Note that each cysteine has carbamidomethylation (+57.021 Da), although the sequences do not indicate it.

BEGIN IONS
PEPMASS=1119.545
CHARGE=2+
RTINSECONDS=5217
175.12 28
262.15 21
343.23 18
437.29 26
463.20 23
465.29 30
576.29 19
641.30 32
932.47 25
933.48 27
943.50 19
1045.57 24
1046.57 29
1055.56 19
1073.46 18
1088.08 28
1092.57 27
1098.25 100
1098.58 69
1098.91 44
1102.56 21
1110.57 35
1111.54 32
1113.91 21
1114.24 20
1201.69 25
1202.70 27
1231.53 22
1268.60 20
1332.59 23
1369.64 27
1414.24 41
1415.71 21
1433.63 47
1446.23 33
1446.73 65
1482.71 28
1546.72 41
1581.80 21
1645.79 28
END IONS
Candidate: QFGFIVLTTSAGIM[Oxidation]DHEEAR (90%)
Share of listed intensity explained: 28%
Bond coverage: 8 of 19
Protein: Small ribosomal subunit protein uS8 (RPS15A, P62244)
Organism: Homo sapiens
Fragment assignments: {"y1+": 175.12, "b4-NH3+": 463.20, "b5-NH3+": 576.29, "y5+": 641.30, "y9+": 1073.46, "y11+": 1231.53, "y12+": 1332.59, "y13-CH4SO+": 1369.64, "y13+": 1433.63, "y14-CH4SO+": 1482.71, "y14+": 1546.72, "y15+": 1645.79}

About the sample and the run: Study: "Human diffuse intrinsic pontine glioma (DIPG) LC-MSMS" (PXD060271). The sample is from Homo sapiens. Sample conditions: material: cells; extract: anti-Flag immunoprecipitation. Protein digestion was performed with trypsin. Acquisition details: instrument Q Exactive HF, fragmentation HCD.